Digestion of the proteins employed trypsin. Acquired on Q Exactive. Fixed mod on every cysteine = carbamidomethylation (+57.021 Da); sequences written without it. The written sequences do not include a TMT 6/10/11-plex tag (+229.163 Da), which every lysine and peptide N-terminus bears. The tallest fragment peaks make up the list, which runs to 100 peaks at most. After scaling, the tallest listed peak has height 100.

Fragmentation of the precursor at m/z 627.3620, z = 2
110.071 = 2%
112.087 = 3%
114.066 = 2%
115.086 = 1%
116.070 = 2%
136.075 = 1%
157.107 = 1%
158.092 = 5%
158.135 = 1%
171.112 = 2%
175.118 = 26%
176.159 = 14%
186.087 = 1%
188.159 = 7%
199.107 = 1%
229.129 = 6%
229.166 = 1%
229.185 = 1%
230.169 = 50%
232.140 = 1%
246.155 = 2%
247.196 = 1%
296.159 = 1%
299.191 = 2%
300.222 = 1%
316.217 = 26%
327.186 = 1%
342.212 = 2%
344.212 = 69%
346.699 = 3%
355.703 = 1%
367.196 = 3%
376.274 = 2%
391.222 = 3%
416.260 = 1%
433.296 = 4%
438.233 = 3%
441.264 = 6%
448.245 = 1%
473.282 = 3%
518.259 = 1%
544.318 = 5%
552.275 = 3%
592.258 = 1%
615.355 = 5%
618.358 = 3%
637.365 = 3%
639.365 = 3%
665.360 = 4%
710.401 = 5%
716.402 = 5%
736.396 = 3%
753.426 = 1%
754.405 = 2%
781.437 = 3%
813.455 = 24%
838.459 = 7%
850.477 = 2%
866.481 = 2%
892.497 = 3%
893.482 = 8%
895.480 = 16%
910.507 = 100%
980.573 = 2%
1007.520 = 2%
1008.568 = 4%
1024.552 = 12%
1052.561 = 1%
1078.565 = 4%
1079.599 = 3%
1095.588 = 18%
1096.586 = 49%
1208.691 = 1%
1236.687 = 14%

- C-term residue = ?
  R, arginine.

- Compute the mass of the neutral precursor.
  With 1.00728 as the proton mass, (m/z − 1.00728) × 2 = 1252.709 Da.

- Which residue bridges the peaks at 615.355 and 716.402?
  Subtraction gives 101.047, which matches the residue mass of threonine (T) (101.048).

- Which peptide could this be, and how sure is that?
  {"NPPTAAGGIAR": "99%"}

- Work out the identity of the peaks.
  y1 +R 175.118
y2 +A 246.155
y4 +GI 416.260
y5 +G 473.282
y6 +A 544.318
y7 +A 615.355
y8 +T 716.402
y9 +P 813.455
y10 +P 910.507
b1 +N 344.212
b2 +P 441.264
b4 +PT 639.365
b5 +A 710.401
b6 +A 781.437
b7 +G 838.459
b8 +G 895.480
b9 +I 1008.568
b10 +A 1079.599
y1-H2O 157.107
y1-NH3 158.092
y2-NH3 229.129
y3-NH3 342.212
y10-H2O 892.497
y10-NH3 893.482
a1 316.217
a9 980.573
parent-H2O^2+ 618.358
GI internal 171.112
AGG internal 186.087
PT internal 199.107
PPT internal 296.159
PPTA internal 367.196
PPTAA internal 438.233
R-NH3 immonium 112.087
cleaved tag 230.169

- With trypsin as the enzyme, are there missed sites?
  None.

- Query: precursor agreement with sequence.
  +0.3 ppm, based on a calculated m/z of 627.3618.